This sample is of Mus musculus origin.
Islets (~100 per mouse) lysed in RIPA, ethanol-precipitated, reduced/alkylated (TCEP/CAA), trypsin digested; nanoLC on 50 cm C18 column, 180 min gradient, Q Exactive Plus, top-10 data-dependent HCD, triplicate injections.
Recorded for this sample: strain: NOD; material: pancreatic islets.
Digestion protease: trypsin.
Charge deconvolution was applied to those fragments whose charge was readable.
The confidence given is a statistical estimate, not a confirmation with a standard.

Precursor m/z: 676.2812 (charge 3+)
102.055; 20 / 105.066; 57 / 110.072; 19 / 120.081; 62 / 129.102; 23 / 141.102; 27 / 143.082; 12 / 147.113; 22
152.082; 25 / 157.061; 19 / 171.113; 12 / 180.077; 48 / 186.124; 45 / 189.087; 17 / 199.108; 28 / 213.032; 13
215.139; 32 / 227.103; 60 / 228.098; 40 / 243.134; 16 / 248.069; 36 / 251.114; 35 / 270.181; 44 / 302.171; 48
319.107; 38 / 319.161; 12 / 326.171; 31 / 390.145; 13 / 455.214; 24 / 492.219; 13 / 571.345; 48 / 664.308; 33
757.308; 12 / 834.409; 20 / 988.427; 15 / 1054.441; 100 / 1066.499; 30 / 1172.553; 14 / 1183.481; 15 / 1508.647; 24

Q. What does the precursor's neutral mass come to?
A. 2025.822 Da [(m/z − 1.00728) × 3].

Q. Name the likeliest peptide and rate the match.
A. SC(cam)AAEPEVEPEAHEGDGDK (confidence 99%)

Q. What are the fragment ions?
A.
* 147.113 = y1
* 319.161 = y3
* 757.308 = y7
* 1054.441 = y10
* 1183.481 = y11
* 1508.647 = y14
* 248.069 = b2
* 319.107 = b3
* 390.145 = b4
* 129.102 = y1-18
* 326.171 = internal-PEV
* 455.214 = internal-EPEV
* 102.055 = immonium E
* 110.072 = immonium H